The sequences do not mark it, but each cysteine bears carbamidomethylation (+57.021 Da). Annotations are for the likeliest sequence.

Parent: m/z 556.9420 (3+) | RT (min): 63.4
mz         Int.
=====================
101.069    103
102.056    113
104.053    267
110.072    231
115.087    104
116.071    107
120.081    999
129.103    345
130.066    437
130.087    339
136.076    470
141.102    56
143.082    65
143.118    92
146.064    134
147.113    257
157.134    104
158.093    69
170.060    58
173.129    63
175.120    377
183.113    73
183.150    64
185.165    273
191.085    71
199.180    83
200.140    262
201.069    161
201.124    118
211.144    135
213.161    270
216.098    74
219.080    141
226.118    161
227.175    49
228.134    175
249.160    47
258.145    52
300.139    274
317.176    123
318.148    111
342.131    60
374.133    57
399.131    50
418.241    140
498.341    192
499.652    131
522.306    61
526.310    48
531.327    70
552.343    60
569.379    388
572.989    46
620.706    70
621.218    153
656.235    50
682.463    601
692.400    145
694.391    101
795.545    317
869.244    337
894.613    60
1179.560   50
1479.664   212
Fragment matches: y1 175.120 | y4 418.241 | y5 531.327 | y6 694.391 | b2 228.134 | y1-17 158.093 | a2 200.140 | internal IGS 258.145 | imm(E) 102.056 | imm(M) 104.053 | imm(F) 120.081 | imm(Y) 136.076
Best hit: NIEFDMPQYIGSVR
Estimated confidence: 0.90
PTMs: none; Molecular formula: C74H113N19O23S; Theoretical neutral mass: 1667.7977 Da; Matched intensity: 28%; Backbone bonds with an ion: 5 of 13
Another precursor seems to contribute: MSVILAPLIR, 2+, precursor 556.85. Ions: b2 219.080 | b3 318.148 | y4 498.341 | y5 569.379 | y6 682.463 | y7 795.545 | y8 894.613

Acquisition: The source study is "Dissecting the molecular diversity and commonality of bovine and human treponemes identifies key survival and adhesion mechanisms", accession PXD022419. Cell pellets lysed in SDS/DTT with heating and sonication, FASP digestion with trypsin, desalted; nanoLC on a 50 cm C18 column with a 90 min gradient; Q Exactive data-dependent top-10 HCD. Conditions of this sample: material: cell pellet. Proteolysis was carried out with trypsin. Source instrument: Q Exactive.